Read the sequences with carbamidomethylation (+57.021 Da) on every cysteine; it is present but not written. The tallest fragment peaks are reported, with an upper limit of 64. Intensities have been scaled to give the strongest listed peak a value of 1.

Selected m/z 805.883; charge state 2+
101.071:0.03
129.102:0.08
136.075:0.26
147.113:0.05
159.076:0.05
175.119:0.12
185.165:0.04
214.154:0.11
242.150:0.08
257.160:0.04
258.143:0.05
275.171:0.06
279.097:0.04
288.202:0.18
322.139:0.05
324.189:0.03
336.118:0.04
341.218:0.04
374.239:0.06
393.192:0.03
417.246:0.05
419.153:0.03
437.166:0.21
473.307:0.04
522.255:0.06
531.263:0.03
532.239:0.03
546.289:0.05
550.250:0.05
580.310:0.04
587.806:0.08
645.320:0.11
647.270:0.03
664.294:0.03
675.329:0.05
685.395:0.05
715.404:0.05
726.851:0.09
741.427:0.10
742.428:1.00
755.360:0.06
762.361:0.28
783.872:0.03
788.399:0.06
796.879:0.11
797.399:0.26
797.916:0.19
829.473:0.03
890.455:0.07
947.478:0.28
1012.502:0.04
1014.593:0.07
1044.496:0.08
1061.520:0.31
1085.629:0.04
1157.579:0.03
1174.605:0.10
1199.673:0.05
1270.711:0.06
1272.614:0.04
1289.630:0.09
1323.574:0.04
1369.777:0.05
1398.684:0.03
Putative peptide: TGYDLNGKSEEEIR (99%)
Mods: none | Elemental formula: C67H107N19O27 | Calculated monoisotopic mass: 1609.7584 Da | Bond coverage: 13 of 13 | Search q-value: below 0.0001 | Precursor neutral mass: 1609.751 Da | Stretches of unproven order: none
Matched peaks:
101.071:0.03 "?"
129.102:0.08 "?"
136.075:0.26 "imm(Y)"
147.113:0.05 "?"
159.076:0.05 "b2+"
175.119:0.12 "y1+"
185.165:0.04 "?"
214.154:0.11 "?"
242.150:0.08 "?"
257.160:0.04 "?"
258.143:0.05 "?"
275.171:0.06 "?"
279.097:0.04 "internal-YD"
288.202:0.18 "y2+"
322.139:0.05 "b3+"
324.189:0.03 "?"
336.118:0.04 "internal-GYD"
341.218:0.04 "?"
374.239:0.06 "?"
393.192:0.03 "?"
417.246:0.05 "y3+"
419.153:0.03 "b4-H2O+"
437.166:0.21 "b4+"
473.307:0.04 "?"
522.255:0.06 "y9-H2O++"
531.263:0.03 "y9++"
532.239:0.03 "b5-H2O+"
546.289:0.05 "y4+"
550.250:0.05 "b5+"
580.310:0.04 "?"
587.806:0.08 "y10++"
645.320:0.11 "y11++"
647.270:0.03 "b6-NH3+"
664.294:0.03 "b6+"
675.329:0.05 "y5+"
685.395:0.05 "?"
715.404:0.05 "?"
726.851:0.09 "y12++"
741.427:0.10 "?"
742.428:1.00 "?"
755.360:0.06 "y13++"
762.361:0.28 "y6+"
783.872:0.03 "?"
788.399:0.06 "?"
796.879:0.11 "prec-H2O++"
797.399:0.26 "?"
797.916:0.19 "?"
829.473:0.03 "?"
890.455:0.07 "y7+"
947.478:0.28 "y8+"
1012.502:0.04 "?"
1014.593:0.07 "?"
1044.496:0.08 "y9-NH3+"
1061.520:0.31 "y9+"
1085.629:0.04 "?"
1157.579:0.03 "y10-NH3+"
1174.605:0.10 "y10+"
1199.673:0.05 "?"
1270.711:0.06 "?"
1272.614:0.04 "y11-NH3+"
1289.630:0.09 "y11+"
1323.574:0.04 "b12+"
1369.777:0.05 "?"
1398.684:0.03 "?"
Apparently also in the isolation window: QIVANAGKEGAVVVQK (2+), giving y1+ 147.113, b2+ 242.150, y2+ 275.171, b3+ 341.218, y3+ 374.239, y4+ 473.307, y8+ 829.473, y10+ 1014.593, y11+ 1085.629, y12+ 1199.673, y13+ 1270.711, y14+ 1369.777

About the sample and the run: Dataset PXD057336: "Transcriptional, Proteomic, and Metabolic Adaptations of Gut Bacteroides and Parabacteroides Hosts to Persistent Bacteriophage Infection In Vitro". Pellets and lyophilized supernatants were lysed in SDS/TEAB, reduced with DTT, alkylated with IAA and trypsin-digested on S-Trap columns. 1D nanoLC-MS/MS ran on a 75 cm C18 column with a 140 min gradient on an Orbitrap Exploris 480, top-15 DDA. Enzyme: trypsin. How were the spectra acquired? On Orbitrap Exploris 480, using HCD.